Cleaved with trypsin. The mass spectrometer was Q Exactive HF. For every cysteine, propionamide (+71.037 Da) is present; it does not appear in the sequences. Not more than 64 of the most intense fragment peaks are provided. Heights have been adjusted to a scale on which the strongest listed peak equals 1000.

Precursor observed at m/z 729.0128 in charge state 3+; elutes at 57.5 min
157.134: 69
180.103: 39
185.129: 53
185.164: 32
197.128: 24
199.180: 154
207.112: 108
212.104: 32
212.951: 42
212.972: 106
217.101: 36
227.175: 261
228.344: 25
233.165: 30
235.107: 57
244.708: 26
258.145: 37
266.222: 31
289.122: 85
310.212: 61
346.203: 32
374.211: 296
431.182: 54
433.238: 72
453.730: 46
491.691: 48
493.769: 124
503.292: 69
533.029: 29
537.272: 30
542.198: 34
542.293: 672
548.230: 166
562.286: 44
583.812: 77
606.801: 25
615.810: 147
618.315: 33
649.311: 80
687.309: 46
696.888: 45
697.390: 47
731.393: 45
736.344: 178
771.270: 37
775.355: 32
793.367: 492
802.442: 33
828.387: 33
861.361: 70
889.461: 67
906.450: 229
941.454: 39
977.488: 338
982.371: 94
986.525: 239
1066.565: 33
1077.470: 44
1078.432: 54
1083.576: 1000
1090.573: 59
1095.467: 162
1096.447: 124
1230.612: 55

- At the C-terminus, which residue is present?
  K = lysine.

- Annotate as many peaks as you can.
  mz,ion
346.203,y3 +AQK
433.238,y4 +S
562.286,y5 +E
649.311,y6 +S
736.344,y7 +S
793.367,y8 +G
906.450,y9 +I
453.730,y9^2+
977.488,y10 +A
1090.573,y11 +I
235.107,b2 +SF
771.270,b7
982.371,b9 +PN
1095.467,b10 +L
258.145,y2-NH3
775.355,y8-H2O
537.272,y11-NH3^2+
1078.432,b10-NH3
207.112,a2

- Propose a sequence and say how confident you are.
  SFCSM(ox)AGPNLIAIGSSESAQK
Match probability: 99%
Probably mixed in: IIM(ox)PPSALDQLSR [z=2] - b2 227.175, b3 374.211, y4 503.292, y5 618.315, y7 802.442, y9 986.525, y10 1083.576, y11 1230.612